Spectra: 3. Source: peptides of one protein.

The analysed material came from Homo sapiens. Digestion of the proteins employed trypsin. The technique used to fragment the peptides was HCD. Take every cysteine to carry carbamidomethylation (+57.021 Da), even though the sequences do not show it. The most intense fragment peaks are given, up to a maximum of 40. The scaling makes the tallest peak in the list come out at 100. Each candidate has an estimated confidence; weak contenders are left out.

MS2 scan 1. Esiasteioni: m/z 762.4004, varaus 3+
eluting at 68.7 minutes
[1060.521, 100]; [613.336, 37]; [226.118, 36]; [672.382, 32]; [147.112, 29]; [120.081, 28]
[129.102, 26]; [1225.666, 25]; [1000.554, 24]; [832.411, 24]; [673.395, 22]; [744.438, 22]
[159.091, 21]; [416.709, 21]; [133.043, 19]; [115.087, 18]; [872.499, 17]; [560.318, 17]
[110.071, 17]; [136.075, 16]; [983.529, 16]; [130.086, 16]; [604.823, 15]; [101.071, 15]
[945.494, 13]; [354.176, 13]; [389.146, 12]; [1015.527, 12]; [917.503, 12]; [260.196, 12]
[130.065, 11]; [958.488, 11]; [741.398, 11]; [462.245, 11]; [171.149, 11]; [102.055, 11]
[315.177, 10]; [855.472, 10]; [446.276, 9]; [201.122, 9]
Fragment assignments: 147.112 = y_1, 260.196 = y_2, 446.276 = y_3, 560.318 = y_4, 673.395 = y_5, 744.438 = y_6, 872.499 = y_7, 1000.554 = y_8, 1225.666 = y_10, 613.336 = y_10++, 315.177 = b_3, 462.245 = b_4, 672.382 = b_6, 832.411 = b_7, 416.709 = b_7++, 945.494 = b_8, 1060.521 = b_9, 129.102 = y_1-H2O, 130.086 = y_1-NH3, 855.472 = y_7-NH3, 983.529 = y_8-NH3, 604.823 = y_10-NH3++, 917.503 = a_8, 226.118 = int(PQ), 354.176 = int(PQQ), 389.146 = int(CID), 101.071 = Q immonium, 120.081 = F immonium, 133.043 = C(cam) immonium, 159.091 = W immonium
Call: ASRFPLCIDPQQQALNWIK [very high]

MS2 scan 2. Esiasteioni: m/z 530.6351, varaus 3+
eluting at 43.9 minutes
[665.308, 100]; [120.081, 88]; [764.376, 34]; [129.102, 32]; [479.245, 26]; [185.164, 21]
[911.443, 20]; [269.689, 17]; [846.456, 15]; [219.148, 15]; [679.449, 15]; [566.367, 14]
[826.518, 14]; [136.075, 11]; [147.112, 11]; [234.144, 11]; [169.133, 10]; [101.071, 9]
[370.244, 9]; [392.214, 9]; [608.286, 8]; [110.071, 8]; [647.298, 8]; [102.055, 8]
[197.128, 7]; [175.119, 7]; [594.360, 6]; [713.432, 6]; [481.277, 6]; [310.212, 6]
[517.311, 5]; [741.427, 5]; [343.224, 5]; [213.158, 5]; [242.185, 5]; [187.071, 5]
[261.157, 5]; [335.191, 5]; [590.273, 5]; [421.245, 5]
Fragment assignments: 147.112 = y_1, 234.144 = y_2, 335.191 = y_3, 392.214 = y_4, 479.245 = y_5, 608.286 = y_6, 665.308 = y_7, 764.376 = y_8, 911.443 = y_9, 242.185 = b_2, 370.244 = b_3, 566.367 = b_5, 679.449 = b_6, 826.518 = b_7, 129.102 = y_1-H2O, 590.273 = y_6-H2O, 647.298 = y_7-H2O, 169.133 = int(PV-CO), 185.164 = int(VI-CO), 187.071 = int(GE), 197.128 = int(PV), 213.158 = int(VI), 261.157 = int(IF), 310.212 = int(PVI), 101.071 = Q immonium, 102.055 = E immonium, 120.081 = F immonium
Call: IKQPVIFVGESGTSK [very high]

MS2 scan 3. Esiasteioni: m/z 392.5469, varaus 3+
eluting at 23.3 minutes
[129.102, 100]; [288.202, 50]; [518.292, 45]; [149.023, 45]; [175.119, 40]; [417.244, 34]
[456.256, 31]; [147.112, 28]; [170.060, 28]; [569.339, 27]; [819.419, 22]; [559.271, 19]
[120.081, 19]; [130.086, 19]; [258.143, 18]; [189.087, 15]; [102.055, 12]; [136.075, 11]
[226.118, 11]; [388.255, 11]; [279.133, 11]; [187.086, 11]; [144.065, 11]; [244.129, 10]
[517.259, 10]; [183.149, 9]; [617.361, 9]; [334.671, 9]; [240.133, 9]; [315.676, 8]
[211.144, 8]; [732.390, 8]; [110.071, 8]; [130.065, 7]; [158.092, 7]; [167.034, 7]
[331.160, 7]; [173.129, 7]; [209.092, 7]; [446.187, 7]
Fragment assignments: 175.119 = y_1, 288.202 = y_2, 417.244 = y_3, 518.292 = y_4, 617.361 = y_5, 732.390 = y_6, 819.419 = y_7, 559.271 = b_5, 158.092 = y_1-NH3, 331.160 = int(DKS), 446.187 = int(DKSD), 102.055 = E immonium
Call: LDKSDVTEIR [very high]

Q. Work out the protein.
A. Dynein axonemal heavy chain 10 (DNAH10, Q8IVF4).